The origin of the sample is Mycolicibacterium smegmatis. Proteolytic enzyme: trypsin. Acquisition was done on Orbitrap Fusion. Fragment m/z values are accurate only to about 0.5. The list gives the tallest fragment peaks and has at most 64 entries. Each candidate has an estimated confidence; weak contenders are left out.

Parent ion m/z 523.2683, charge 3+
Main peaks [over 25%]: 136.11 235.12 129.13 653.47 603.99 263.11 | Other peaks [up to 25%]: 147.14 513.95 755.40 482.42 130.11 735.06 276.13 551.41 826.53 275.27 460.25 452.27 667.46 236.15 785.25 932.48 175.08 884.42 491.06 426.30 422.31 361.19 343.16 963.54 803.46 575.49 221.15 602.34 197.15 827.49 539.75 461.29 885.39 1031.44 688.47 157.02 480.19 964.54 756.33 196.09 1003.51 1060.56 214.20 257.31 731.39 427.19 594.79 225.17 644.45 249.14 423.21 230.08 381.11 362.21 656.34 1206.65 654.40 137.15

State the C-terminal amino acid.
K = lysine.

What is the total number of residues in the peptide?
A total of 14 residues.

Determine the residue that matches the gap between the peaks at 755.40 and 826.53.
Difference 71.13, in line with alanine (A) (residue mass 71.04).

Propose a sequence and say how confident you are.
VYVGADHAGFEFKK (high, 99%)

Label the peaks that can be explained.
y1-H2O at 129.13 | imm Y at 136.11 | y1 at 147.14 | a2 at 235.12 | y2-H2O at 257.31 | b2 at 263.11 | y2 at 275.27 | y4²⁺ or y7³⁺ at 276.13 | y3 at 422.31 | y8²⁺ at 482.42 | y9²⁺ at 539.75 | y4 at 551.41 | y10²⁺ at 575.49 | y11-H2O²⁺ at 594.79 | y11²⁺ at 603.99 | y12-H2O²⁺ at 644.45 | y12²⁺ at 653.47 | y13²⁺ at 735.06 | y6 at 755.40 | y6+i at 756.33 | y7 at 826.53 | y7+i at 827.49 | y8 at 963.54 | y8+i at 964.54 | y9-H2O at 1060.56 | y11 at 1206.65

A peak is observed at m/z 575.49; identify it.
m/z 575.49 is due to y10²⁺, that is, the last 10 residues (ADHAGFEFKK), charge 2+.

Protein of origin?
Ribose-5-phosphate isomerase B (MSMEI_4566, I7FQK1), residues 3 to 16.

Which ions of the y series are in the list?
y1, y2, y3, y4, y6, y7, y8, y9, y10, y11, y12 and y13.

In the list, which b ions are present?
b2.